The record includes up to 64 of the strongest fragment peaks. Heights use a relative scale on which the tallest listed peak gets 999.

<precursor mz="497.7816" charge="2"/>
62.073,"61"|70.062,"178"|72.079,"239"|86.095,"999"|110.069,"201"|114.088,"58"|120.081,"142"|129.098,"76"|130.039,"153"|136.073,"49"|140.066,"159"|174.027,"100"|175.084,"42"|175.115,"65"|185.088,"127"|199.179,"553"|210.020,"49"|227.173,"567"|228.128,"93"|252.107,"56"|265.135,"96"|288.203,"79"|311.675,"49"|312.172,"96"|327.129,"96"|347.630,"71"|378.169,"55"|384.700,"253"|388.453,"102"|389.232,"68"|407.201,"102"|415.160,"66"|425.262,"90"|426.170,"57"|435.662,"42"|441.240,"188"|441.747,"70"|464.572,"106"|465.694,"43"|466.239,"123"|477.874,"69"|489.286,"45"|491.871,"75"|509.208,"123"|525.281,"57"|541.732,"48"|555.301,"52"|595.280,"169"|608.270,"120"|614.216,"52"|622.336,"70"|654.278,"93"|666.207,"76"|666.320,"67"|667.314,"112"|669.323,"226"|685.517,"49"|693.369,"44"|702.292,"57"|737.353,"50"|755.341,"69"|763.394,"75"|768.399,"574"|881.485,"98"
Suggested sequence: LIVDEHLR
Match confidence: 90%
Formula: C44H75N13O13
Precursor error: -12.1 ppm
Share of listed intensity explained: 50%
Bonds covered: 6 of 7
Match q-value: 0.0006
Precursor neutral mass: 993.549 Da
Peaks accounted for:
- 72.079: Imm-V
- 86.095: Imm-L/I
- 110.069: Imm-H
- 175.115: y1
- 199.179: a2
- 227.173: b2
- 288.203: y2
- 384.700: y6++
- 425.262: y3
- 441.240: y7++
- 669.323: y5
- 768.399: y6
- 881.485: y7

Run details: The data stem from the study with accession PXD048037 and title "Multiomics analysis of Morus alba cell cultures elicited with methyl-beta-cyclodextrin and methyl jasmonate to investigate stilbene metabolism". Species sampled: Morus alba. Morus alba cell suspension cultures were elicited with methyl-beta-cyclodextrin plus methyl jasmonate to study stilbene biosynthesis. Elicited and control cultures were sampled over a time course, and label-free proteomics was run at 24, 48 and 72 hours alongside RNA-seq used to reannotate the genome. Sample conditions: material: suspension culture cells; extract: total protein, phenol extraction, tryptic digest. Protein digestion was performed with trypsin. How were the spectra acquired? On 6550 iFunnel Q-TOF LC/MS, using CID.